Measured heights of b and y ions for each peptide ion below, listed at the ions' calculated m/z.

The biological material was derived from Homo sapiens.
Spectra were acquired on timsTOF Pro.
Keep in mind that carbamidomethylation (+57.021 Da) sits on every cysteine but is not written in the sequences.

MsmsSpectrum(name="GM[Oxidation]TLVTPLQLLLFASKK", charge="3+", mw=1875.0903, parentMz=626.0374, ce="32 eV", mass=[1358.841, 1257.793, 1047.656, 957.507, 919.598, 836.524, 806.513, 786.000, 729.458, 693.429, 679.924, 629.400, 619.312, 580.874, 580.345, 433.277, 419.196, 403.760, 362.240, 347.218, 306.112, 275.208], y=[41, 25, 61, 22, 30, 33, 84, 46, 70, 64, 100, 71, 51, 53, 75, 77, 30, 26, 54, 72, 66, 83], annotation=["y12", "y11", "y9", "b9", "y8", "y15(2+)", "y7", "y14(2+)", "y13(2+)", "y6", "y12(2+)", "y11(2+)", "b6", "y10(2+)", "y5", "y4", "b4", "y7(2+)", "y3", "y6(2+)", "b3", "y2"])

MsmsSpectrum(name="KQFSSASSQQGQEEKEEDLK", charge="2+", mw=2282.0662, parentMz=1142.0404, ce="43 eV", mass=[1332.628, 1079.512, 736.362, 649.330, 633.309], y=[57, 92, 68, 12, 100], annotation=["y11", "b10", "b7", "b6", "y5"])

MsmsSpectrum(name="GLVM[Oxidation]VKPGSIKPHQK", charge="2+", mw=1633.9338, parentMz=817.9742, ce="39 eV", mass=[1126.665, 1119.663, 998.570, 991.568, 894.516, 885.486, 750.462, 637.378, 516.285, 509.283, 417.217, 412.230, 275.171, 270.181], y=[22, 59, 14, 95, 33, 8, 16, 49, 26, 78, 97, 32, 47, 100], annotation=["b11", "y10", "b10", "y9", "y8", "b9", "y6", "y5", "b5", "y4", "b4", "y3", "y2", "b3"])

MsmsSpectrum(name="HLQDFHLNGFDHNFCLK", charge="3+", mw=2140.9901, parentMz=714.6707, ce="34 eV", mass=[1251.557, 1209.580, 1137.515, 1080.493, 1002.973, 946.431, 941.908, 933.425, 891.447, 882.402, 818.398, 778.363, 751.354, 682.824, 681.339, 662.807, 641.304, 626.282, 569.261, 567.296, 531.759, 503.249, 494.236, 446.227, 420.228, 409.703, 389.685, 379.209, 260.197, 251.150], y=[26, 7, 28, 36, 44, 36, 25, 17, 16, 7, 27, 48, 31, 56, 29, 34, 30, 37, 63, 37, 41, 39, 82, 25, 42, 100, 84, 18, 56, 46], annotation=["y10", "b10", "y9", "y8", "y16(2+)", "y15(2+)", "b15(2+)", "y7", "b7", "y14(2+)", "y6", "b6", "y12(2+)", "y11(2+)", "y5", "b11(2+)", "b5", "y10(2+)", "y9(2+)", "y4", "b9(2+)", "b8(2+)", "b4", "b7(2+)", "y3", "y6(2+)", "b6(2+)", "b3", "y2", "b2"])

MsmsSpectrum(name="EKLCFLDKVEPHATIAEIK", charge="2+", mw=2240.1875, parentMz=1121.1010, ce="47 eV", mass=[1335.763, 1262.645, 1207.668, 1108.600, 1034.534, 979.557, 906.439, 791.412, 745.445, 678.328, 674.408, 573.361, 531.260, 258.145], y=[37, 34, 13, 62, 80, 54, 55, 13, 68, 54, 28, 38, 100, 70], annotation=["y12", "b10", "y11", "y10", "b8", "y9", "b7", "b6", "y7", "b5", "y6", "y5", "b4", "b2"])

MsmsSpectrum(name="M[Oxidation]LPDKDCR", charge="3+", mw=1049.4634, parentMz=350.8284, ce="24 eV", mass=[790.351, 693.298, 578.271, 450.177, 395.679, 335.150], y=[8, 33, 33, 25, 39, 100], annotation=["y6", "y5", "y4", "y3", "y6(2+)", "y2"])

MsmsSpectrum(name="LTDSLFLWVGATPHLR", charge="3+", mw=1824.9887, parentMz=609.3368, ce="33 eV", mass=[1296.721, 1149.653, 1036.569, 850.489, 790.435, 751.421, 694.399, 677.350, 623.362, 530.282, 522.315, 518.788, 425.748, 425.262, 417.198, 330.166, 288.203, 215.139, 213.135], y=[4, 5, 22, 26, 13, 100, 12, 5, 12, 2, 21, 18, 12, 10, 14, 14, 10, 9, 13], annotation=["y11", "y10", "y9", "y8", "b7", "y7", "y6", "b6", "y5", "b5", "y4", "y9(2+)", "y8(2+)", "y3", "b4", "b3", "y2", "b2", "y3(2+)"])

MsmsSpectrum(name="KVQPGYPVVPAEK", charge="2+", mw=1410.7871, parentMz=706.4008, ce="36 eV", mass=[1265.689, 1056.572, 968.556, 869.488, 739.435, 673.367, 642.382, 543.314, 444.245, 356.229, 347.193, 276.155, 228.171], y=[7, 47, 82, 42, 58, 46, 27, 42, 100, 82, 50, 18, 67], annotation=["b12", "y10", "b9", "b8", "y7", "b6", "y6", "y5", "y4", "b3", "y3", "y2", "b2"])

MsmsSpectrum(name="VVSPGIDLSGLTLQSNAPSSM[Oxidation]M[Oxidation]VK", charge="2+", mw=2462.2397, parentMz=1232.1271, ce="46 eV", mass=[1538.755, 1380.773, 1324.624, 1211.539, 1083.481, 1038.583, 996.449, 925.499, 882.406, 868.477, 811.369, 781.445, 714.316, 668.361, 627.284, 553.334, 540.252, 393.217], y=[18, 10, 9, 30, 23, 57, 39, 19, 10, 48, 69, 22, 27, 100, 45, 53, 86, 84], annotation=["y14", "b14", "y12", "y11", "y10", "b11", "y9", "b10", "y8", "b9", "y7", "b8", "y6", "b7", "y5", "b6", "y4", "y3"])

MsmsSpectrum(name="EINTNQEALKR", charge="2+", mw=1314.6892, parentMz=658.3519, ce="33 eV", mass=[1073.570, 1013.490, 959.527, 900.406, 858.479, 829.369, 744.436, 700.326, 616.378, 572.267, 487.335, 458.225, 416.298, 357.177, 303.214, 243.134], y=[33, 9, 55, 13, 31, 38, 66, 35, 100, 23, 64, 16, 42, 71, 42, 34], annotation=["y9", "b9", "y8", "b8", "y7", "b7", "y6", "b6", "y5", "b5", "y4", "b4", "y3", "b3", "y2", "b2"])

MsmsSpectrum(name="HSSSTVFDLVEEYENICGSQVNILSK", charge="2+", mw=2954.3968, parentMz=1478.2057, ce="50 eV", mass=[1202.569, 1073.526, 974.458, 746.347, 673.424, 599.278, 574.356, 500.210, 460.313], y=[12, 24, 34, 100, 92, 71, 60, 90, 11], annotation=["b11", "b10", "b9", "b7", "y6", "b6", "y5", "b5", "y4"])

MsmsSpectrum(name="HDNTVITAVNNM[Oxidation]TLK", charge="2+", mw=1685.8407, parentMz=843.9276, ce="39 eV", mass=[1434.762, 1320.719, 1219.672, 1179.575, 1120.603, 1065.532, 1007.519, 951.489, 906.471, 852.421, 835.434, 781.384, 736.366, 680.336, 622.323, 567.252, 508.280, 468.184, 367.136, 361.245, 260.197, 253.093], y=[46, 12, 9, 19, 39, 70, 100, 45, 20, 50, 31, 64, 37, 86, 31, 60, 36, 72, 50, 41, 41, 39], annotation=["y13", "y12", "y11", "b11", "y10", "b10", "y9", "b9", "y8", "b8", "y7", "b7", "y6", "b6", "y5", "b5", "y4", "b4", "b3", "y3", "y2", "b2"])

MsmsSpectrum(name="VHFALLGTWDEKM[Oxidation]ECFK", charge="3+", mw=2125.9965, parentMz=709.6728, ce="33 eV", mass=[1389.581, 1288.534, 1140.584, 1102.454, 987.427, 945.942, 872.408, 858.385, 839.477, 837.403, 836.889, 780.347, 772.882, 730.290, 723.805, 695.294, 681.408, 644.770, 635.317, 583.254, 568.324, 551.731, 494.217, 455.240, 454.212, 384.203, 294.181, 237.135], y=[47, 21, 24, 14, 75, 100, 61, 26, 18, 42, 61, 28, 20, 32, 67, 31, 28, 67, 54, 23, 61, 37, 63, 81, 25, 53, 45, 59], annotation=["y10", "y9", "b10", "y8", "y7", "y15(2+)", "y14(2+)", "y6", "b8", "b14(2+)", "y13(2+)", "y12(2+)", "b13(2+)", "y5", "y11(2+)", "y10(2+)", "b6", "y9(2+)", "b11(2+)", "y4", "b5", "y8(2+)", "y7(2+)", "b4", "y3", "b3", "y2", "b2"])